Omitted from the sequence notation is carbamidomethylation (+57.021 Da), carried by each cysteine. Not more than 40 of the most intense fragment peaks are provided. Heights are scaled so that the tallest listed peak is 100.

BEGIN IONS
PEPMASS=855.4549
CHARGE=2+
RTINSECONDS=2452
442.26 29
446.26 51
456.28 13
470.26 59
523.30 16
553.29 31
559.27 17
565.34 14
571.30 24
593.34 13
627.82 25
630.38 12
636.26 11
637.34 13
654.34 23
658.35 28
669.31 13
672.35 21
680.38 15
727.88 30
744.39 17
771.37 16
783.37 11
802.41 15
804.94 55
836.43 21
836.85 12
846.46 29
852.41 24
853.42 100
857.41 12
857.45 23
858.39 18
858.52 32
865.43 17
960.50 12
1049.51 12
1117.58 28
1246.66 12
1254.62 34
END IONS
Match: ALASLHSADVDAIGLEK
Estimated probability: 0.90
Modified residues: none
Formula: C74H124N20O26
Calculated mass: 1708.8996 Da
Precursor mass error: -2.5 ppm
Cleavages seen: 6 of 16
Precursor neutral mass: 1708.895 Da
Peaks accounted for: 446.26 is y4, 456.28 is b5, 593.34 is b6, 627.82 is y12 2+, 630.38 is y6, 680.38 is b7, 727.88 is y14 2+, 846.46 is prec-H2O 2+, 1117.58 is y11, 1246.66 is b13-H2O, 1254.62 is y12

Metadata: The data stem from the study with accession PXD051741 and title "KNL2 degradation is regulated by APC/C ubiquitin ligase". The sample was prepared from Arabidopsis thaliana. Conditions of this sample: extract: IgG bead affinity purification, in-gel tryptic digest. enzyme=trypsin. What were the spectra measured on? maXis.